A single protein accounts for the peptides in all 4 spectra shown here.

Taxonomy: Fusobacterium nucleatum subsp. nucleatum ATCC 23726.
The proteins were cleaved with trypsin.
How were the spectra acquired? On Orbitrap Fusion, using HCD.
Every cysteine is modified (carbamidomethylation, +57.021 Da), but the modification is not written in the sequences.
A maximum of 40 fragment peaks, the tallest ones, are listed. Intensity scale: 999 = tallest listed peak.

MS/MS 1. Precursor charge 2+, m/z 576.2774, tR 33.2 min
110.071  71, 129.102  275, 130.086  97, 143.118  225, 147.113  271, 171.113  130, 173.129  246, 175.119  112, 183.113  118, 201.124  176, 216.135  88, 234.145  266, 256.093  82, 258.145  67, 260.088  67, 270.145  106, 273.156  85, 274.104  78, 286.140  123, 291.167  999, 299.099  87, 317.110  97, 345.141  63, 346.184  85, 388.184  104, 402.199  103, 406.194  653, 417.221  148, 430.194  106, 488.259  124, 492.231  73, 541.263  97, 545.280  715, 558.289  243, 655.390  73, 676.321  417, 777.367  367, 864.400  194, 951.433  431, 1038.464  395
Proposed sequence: ISSSTMGAAGNR, 0.99
Peak identities:
y1	175.119
y3	346.184
y4	417.221
y5	488.259
y6	545.280
y7	676.321
y8	777.367
y9	864.400
y10	951.433
y11	1038.464
b2	201.124
b2-H2O	183.113
b3-H2O	270.145
a2	173.129

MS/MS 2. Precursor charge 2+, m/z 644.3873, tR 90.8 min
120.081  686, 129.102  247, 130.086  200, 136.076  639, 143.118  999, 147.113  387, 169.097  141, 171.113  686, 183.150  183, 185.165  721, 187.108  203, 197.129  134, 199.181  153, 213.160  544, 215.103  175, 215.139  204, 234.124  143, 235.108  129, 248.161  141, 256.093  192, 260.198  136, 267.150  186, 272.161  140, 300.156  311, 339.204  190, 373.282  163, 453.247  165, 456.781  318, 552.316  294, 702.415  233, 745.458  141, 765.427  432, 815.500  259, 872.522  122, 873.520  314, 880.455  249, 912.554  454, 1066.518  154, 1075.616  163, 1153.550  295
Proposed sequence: IVYPLQNVITK, 0.99
Peak identities:
y1	147.113
y2	248.161
y6	702.415
y7	815.500
y8	912.554
y8²⁺	456.781
y9	1075.616
b2	213.160
y1-H2O	129.102
y1-NH3	130.086
a2	185.165
internal PLQ	339.204
internal PLQN	453.247
internal PLQNV	552.316
immonium Y	136.076

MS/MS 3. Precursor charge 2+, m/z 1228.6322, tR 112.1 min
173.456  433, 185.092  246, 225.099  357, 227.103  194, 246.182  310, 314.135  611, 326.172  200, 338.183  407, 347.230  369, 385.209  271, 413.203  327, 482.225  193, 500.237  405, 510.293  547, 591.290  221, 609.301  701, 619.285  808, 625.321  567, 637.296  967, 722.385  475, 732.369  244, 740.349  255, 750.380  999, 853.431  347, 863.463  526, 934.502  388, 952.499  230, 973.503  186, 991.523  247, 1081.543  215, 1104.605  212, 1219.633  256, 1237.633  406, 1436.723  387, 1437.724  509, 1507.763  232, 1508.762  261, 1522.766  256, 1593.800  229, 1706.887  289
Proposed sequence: SPEVSHILAGIN[+0.9840]GVEVLDDYTVK, 0.99
Peak identities:
y2	246.182
y3	347.230
y4	510.293
y5	625.321
y6	740.349
y7	853.431
y8	952.499
y9	1081.543
y11	1237.633
y14	1522.766
y15	1593.800
y16	1706.887
b2	185.092
b3	314.135
b4	413.203
b5	500.237
b6	637.296
b7	750.380
b8	863.463
b9	934.502
b10	991.523
b11	1104.605
b12	1219.633
b5-H2O	482.225
b6-H2O	619.285
b7-H2O	732.369
b10-H2O	973.503
a4	385.209
a6	609.301
a7	722.385
internal SH	225.099
internal PE	227.103
internal PEV	326.172
internal SHI	338.183

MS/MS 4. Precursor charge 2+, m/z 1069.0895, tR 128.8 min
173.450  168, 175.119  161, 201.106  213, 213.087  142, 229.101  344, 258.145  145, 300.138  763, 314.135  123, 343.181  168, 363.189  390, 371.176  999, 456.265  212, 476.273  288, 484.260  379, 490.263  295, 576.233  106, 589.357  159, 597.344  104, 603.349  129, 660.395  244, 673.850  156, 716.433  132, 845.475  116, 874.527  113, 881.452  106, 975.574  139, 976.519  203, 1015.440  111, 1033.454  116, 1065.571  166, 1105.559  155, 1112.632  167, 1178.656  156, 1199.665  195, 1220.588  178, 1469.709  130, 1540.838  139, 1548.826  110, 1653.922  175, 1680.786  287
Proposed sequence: PMAAILNNLSHTTIAILSEK, 0.99
Peak identities:
y3	363.189
y4	476.273
y5	589.357
y6	660.395
y8	874.527
y9	975.574
y10	1112.632
y11	1199.665
y14	1540.838
y15	1653.922
b2	229.101
b3	300.138
b4	371.176
b5	484.260
b6	597.344
b15	1548.826
y2-H2O	258.145
b13-H2O²⁺	673.850
a2	201.106
a4	343.181
a5	456.265

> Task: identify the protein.
ABC transporter, substrate-binding protein, family 5 (oppA3, D5RBV3).

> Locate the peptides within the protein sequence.
SPEVSHILAGINGVEVLDDYTVK (128-150), PMAAILNNLSHTTIAILSEK (156-175), ISSSTMGAAGNR (423-434), IVYPLQNVITK (478-488).

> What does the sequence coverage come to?
66/511 residues (13%).